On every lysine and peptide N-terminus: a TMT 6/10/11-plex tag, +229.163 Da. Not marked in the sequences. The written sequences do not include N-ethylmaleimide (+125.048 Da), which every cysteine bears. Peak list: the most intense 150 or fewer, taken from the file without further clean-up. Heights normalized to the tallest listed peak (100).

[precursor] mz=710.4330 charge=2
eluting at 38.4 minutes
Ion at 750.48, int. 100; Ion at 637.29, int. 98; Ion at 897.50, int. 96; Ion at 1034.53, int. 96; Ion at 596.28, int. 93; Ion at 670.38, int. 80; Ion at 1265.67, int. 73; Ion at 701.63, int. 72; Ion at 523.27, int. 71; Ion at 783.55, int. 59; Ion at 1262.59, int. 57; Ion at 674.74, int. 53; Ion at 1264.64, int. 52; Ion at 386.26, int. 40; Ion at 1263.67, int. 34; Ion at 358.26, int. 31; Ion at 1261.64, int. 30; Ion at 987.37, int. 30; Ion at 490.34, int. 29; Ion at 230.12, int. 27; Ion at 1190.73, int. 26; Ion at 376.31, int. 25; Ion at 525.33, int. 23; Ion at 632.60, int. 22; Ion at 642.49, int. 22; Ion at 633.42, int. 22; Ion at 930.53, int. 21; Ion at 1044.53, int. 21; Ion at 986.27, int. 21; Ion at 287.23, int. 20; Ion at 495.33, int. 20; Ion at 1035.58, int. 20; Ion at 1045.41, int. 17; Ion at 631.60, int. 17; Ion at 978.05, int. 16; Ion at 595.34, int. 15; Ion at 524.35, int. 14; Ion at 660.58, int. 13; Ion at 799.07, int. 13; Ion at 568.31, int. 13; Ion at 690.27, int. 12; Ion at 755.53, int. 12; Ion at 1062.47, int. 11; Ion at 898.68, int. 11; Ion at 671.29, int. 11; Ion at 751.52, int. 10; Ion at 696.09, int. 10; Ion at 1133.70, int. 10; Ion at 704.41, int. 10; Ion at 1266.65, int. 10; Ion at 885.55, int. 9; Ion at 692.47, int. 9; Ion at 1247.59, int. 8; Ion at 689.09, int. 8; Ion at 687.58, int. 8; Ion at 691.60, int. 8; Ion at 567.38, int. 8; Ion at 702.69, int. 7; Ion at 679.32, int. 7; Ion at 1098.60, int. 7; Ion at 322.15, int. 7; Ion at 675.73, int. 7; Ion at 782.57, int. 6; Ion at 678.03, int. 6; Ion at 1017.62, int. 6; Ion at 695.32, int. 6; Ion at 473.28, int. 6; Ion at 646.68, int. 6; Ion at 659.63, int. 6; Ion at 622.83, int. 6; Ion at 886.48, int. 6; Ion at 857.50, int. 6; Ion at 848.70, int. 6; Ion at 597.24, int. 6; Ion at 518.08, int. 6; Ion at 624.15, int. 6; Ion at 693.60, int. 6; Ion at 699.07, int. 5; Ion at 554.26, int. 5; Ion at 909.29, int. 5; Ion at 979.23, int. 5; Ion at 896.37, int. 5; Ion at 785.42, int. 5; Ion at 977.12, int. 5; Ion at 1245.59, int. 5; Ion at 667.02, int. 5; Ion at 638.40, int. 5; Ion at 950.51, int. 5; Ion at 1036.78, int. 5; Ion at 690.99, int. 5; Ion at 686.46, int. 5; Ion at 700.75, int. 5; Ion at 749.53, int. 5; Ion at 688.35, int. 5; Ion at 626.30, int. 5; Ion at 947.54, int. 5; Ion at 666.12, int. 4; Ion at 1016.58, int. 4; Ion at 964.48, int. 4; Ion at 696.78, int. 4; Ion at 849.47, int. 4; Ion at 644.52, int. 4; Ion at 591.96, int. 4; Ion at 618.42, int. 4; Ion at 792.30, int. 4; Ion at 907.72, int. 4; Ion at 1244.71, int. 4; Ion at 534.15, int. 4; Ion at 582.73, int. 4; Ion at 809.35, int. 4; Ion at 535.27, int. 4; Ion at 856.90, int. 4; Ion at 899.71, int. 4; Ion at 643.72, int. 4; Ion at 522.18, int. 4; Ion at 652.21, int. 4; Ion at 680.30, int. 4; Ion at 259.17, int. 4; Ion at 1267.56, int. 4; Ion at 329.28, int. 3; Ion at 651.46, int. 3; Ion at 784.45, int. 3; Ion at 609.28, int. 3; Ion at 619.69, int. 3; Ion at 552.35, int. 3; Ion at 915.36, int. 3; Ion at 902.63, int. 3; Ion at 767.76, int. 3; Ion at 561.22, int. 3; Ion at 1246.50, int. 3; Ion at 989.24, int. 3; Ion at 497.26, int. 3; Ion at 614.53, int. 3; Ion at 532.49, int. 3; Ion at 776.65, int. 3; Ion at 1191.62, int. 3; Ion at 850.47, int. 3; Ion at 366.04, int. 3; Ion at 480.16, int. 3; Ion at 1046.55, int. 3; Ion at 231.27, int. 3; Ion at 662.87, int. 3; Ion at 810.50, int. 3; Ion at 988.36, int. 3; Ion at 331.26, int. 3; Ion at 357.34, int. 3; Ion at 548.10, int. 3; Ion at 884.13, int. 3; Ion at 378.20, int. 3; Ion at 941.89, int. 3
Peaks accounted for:
y1 +K: 376.31
y2 +N: 490.34
y3 +F: 637.29
y4 +I: 750.48
y5 +F: 897.50
y6 +H: 1034.53
y7 +V: 1133.70
b1 +G: 287.23
b2 +V: 386.26
b3 +H: 523.27
b4 +F: 670.38
b5 +I: 783.55
b6 +F: 930.53
b7 +N: 1044.53
y2-NH3: 473.28
a1: 259.17
a2: 358.26
a3: 495.33
precursor-H2O 2+: 701.63
b3 iso1: 524.35
y3 iso1: 638.40
b4 iso1: 671.29
y4 iso1: 751.52
b5 iso1: 784.45
y5 iso1: 898.68
y6 iso1: 1035.58
b7 iso1: 1045.41
Possible peptides:
#1 GVHFIFNK: high
PTMs: only the fixed ones
Theoretical neutral mass: 1418.8440 Da
Precursor mass error: +5.2 ppm
Intensity explained: 46%
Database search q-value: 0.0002
Protein: NADPH oxidase 2 (Cybb, Q61093)
Residues: 560-567
Order taken from the database: none

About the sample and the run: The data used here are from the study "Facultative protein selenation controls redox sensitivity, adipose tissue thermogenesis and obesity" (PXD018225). Taxon: Mus musculus. The enzyme used for digestion was trypsin. Fragmentation was carried out by CID, with LTQ Orbitrap Velos as the instrument. Fragments were measured at unit resolution, so match them within 0.5 m/z.